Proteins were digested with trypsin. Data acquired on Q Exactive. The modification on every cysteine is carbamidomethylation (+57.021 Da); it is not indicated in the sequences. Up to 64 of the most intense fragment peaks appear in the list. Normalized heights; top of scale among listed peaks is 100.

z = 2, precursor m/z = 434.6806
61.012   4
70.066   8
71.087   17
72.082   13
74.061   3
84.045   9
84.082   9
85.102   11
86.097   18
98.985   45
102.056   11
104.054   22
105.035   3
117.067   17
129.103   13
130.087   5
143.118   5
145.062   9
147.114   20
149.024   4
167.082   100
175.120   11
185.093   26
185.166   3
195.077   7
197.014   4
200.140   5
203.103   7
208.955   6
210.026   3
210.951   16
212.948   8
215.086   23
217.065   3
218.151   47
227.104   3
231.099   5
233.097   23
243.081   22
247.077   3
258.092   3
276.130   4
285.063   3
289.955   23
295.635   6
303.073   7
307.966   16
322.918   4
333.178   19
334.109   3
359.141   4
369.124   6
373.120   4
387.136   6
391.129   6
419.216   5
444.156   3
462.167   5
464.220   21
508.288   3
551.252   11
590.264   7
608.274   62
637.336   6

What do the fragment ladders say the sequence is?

Converting the precursor at m/z 434.6806 (2+) to neutral mass gives 867.347 Da.

Reading from the C-terminal end, the y series starts at water plus a proton (19.018):
y1 147.114: +128.096 = K
y2 218.151: +71.037 = A
y3 333.178: +115.027 = D
y4 464.220: +131.042 = M
y5 551.252: +87.032 = S
y6 608.274: +57.022 = G
Between the last y ion and the whole peptide (MH+): 260.08 = a gap, perhaps E + M

Putting the steps together: (260.08 Da)GSMDAK. This is not a full sequence.

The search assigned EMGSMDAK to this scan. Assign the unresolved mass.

Gap 260.08 -> EM (260.083)
Whole peptide: calculated 867.347 Da, measured 867.347.

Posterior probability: 0.99
Ion assignments: 608.274 [y6+], 218.151 [y2+], 233.097 [a2+], 104.054 [imm. M], 243.081 [b2-H2O+], 464.220 [y4+], 147.114 [y1+], 333.178 [y3+], 129.103 [y1-H2O+], 551.252 [y5+], 102.056 [a1+], 84.082 [imm. K-NH3], 84.045 [imm. E-H2O], 590.264 [y6-H2O+], 391.129 [int GSMD], 295.635 [y6-H2O++], 387.136 [b4-H2O+], 130.087 [y1-NH3+], 200.140 [y2-H2O+], 276.130 [y5++], 334.109 [int SMD]